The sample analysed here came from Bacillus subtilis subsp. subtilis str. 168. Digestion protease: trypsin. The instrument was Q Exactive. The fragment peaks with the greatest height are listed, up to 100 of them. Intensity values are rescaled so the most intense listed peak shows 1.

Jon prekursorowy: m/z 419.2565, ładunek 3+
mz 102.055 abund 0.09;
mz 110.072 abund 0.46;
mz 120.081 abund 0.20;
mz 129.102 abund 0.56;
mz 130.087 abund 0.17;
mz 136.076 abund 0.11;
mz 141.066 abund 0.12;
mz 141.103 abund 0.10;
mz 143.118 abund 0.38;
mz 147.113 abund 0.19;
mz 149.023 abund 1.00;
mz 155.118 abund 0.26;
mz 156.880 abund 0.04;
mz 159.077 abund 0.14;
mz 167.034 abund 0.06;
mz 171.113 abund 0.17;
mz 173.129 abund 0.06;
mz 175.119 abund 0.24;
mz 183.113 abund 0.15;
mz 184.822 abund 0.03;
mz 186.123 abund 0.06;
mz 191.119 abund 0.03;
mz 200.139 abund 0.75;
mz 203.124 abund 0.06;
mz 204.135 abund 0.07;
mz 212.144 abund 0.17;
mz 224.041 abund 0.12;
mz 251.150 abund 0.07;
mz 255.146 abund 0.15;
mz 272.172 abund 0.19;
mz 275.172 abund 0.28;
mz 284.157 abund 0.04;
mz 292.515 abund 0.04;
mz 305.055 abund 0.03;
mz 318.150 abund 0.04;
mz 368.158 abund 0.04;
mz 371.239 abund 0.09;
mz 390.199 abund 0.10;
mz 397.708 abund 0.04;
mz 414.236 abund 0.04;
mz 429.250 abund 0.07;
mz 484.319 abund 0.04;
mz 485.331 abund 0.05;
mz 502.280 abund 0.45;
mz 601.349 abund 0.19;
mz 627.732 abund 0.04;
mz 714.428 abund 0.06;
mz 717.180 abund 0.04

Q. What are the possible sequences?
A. KGDKLIVMVPR (prob. 0.99)

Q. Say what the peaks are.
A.
175.119: y1
272.172: y2
371.239: y3
502.280: y4
601.349: y5
714.428: y6
186.123: b2
429.250: b4
255.146: y2-NH3

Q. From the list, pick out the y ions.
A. y1, y2, y3, y4, y5 and y6.